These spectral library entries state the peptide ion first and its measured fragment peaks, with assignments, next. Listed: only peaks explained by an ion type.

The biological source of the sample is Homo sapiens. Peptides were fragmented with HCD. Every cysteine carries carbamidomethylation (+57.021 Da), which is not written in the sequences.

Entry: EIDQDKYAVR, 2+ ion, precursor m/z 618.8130
215.138	999 = a2;
609.805	858 = prec-18(2+);
994.489	626 = y8;
497.748	539 = y8(2+);
508.285	519 = y4;
175.118	454 = y1;
636.380	404 = y5;
751.407	367 = y6;
345.223	332 = y3;
431.723	305 = y7-17(2+);
879.463	276 = y7;
431.230	239 = y7-18(2+);
225.122	222 = b2-18;
554.293	153 = y9(2+);
440.235	138 = y7(2+);
244.091	135 = int DQ;
340.149	127 = b3-18;
274.185	117 = y2;
101.071	116 = Q immonium;
862.437	109 = y7-17;
977.469	108 = y8-17;
102.055	95 = a1;
359.116	94 = int DQD;
489.233	85 = y8-17(2+);
243.132	74 = b2;
357.175	68 = int IDQ
Confidence: 99%

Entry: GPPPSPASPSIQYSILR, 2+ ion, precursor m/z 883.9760
127.086	999 = a2;
155.081	973 = b2;
1515.814	839 = y14;
1612.865	806 = y15;
1331.728	777 = y12;
806.936	703 = y15(2+);
252.134	398 = b3;
1076.605	354 = y9;
1418.760	222 = y13;
282.144	209 = int PPS;
1163.638	184 = y10;
436.217	93 = b5;
1234.676	92 = y11;
349.185	74 = b4;
175.118	67 = y1;
418.207	64 = b5-18;
256.128	63 = int SPA;
855.456	59 = y16(2+);
264.133	56 = int PPS-18;
779.436	51 = y6;
666.360	50 = y12(2+);
1595.821	50 = y15-17;
136.075	48 = Y immonium;
1498.773	39 = y14-17;
185.091	38 = int PS;
979.545	36 = y8;
892.515	36 = y7;
157.097	36 = int PS-28;
224.139	35 = a3;
604.303	35 = b7;
169.097	34 = int PA;
797.922	34 = y15-18(2+);
238.118	32 = int SPA-18;
1261.608	31 = b13-18;
343.159	30 = int SPAS;
195.112	30 = int PP;
408.223	22 = a5
Confidence: 99%

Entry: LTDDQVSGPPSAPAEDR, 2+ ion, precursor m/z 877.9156
1083.509	999 = y11;
939.452	609 = y9;
996.476	539 = y10;
587.279	366 = y5;
1182.579	225 = y12;
842.404	124 = y8;
672.319	118 = b6;
573.252	108 = b5;
658.314	101 = y6;
460.168	88 = int TDDQ;
745.343	78 = y7;
175.119	77 = y1;
359.120	73 = int DDQ;
555.242	71 = b5-18;
290.146	71 = y2;
445.193	64 = b4;
244.093	64 = int DQ;
654.310	61 = b6-18;
332.110	36 = int TDD;
470.231	34 = y9(2+);
215.138	30 = b2;
816.370	28 = b8;
343.162	25 = int DQV;
458.186	25 = int DDQV;
556.230	24 = b5-17;
1066.486	22 = y11-17;
741.335	22 = b7-18;
217.083	19 = int TD;
187.143	14 = a2
Confidence: 99%